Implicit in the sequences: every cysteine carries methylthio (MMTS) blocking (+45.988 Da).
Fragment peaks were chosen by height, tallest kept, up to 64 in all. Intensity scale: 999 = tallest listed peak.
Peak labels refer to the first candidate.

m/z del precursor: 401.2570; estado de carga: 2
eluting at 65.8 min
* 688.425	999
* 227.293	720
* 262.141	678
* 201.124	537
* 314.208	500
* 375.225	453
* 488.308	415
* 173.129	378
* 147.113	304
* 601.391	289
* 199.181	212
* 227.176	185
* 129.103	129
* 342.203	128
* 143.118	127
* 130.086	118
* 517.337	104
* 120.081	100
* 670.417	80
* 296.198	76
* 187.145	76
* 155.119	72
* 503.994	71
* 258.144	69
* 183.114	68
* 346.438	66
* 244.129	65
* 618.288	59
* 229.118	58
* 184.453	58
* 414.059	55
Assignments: 147.113 is y1 +K, 262.141 is y2 +D, 375.225 is y3 +I, 488.308 is y4 +L, 601.391 is y5 +L, 688.425 is y6 +S, 201.124 is b2 +IS, 314.208 is b3 +L, 129.103 is y1-H2O, 130.086 is y1-NH3, 244.129 is y2-H2O, 670.417 is y6-H2O, 183.114 is b2-H2O, 296.198 is b3-H2O, 173.129 is a2, 199.181 is int(LL-CO), 227.176 is int(LL), 229.118 is int(ID), 342.203 is int(LID)
First choice: ISLLIDK, probability 0.99
Modified residues: none; Elemental formula: C37H68N8O11; Calculated monoisotopic mass: 800.5008 Da; Error: -1.6 ppm; Explained intensity: 78%; Backbone bonds with an ion: 6 of 6

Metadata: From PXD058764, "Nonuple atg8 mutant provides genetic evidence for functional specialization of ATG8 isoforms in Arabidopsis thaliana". In terms of species, the sample is from Arabidopsis thaliana. Sample conditions: strain: Col-0; material: seedlings, 7-day-old; extract: streptavidin pull-down of biotinylated proteins, on-bead trypsin digest. Protease used: trypsin. MS instrument: Orbitrap Exploris 480 | fragmentation: HCD.